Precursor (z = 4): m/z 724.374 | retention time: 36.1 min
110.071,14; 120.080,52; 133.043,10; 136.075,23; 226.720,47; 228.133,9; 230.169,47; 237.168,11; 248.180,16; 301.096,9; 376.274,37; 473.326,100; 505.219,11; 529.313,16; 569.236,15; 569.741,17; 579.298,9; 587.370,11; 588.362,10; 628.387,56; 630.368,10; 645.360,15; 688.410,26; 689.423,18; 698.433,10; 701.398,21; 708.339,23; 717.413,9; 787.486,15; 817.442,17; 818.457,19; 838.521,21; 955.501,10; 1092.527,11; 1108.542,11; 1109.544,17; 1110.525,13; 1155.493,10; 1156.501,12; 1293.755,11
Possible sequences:
- [TMT6plex]-M[Oxidation]TTEC[Carbamidomethyl]GTEVQIVGDDLLVTNPK[TMT6plex], probability 90%
Chemical formula: C117[13C]8H210N28[15N]2O43S2 | Cleavages seen: 7 of 21 | Observed mass: 2893.467 Da | Order not fixed by the main ion series: M1-T3, C5-L17
Assignments: 473.326 [y2], 230.169 [intact tag], 376.274 [y1], 688.410 [y4], 708.339 [b4], 689.423 [y4 isotope], 787.486 [y5], 587.370 [y3], 237.168 [y2++], 133.043 [C(cam) immonium], 579.298 [b3]

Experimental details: The analysed material came from Arabidopsis thaliana. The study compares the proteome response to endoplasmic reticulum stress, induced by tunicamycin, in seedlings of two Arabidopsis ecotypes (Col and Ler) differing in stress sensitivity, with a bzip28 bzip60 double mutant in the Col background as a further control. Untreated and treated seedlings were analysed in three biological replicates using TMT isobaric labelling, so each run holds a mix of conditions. The sample: material: whole seedlings. The peptides come from proteins digested with trypsin. Run on Q Exactive, fragmented with HCD.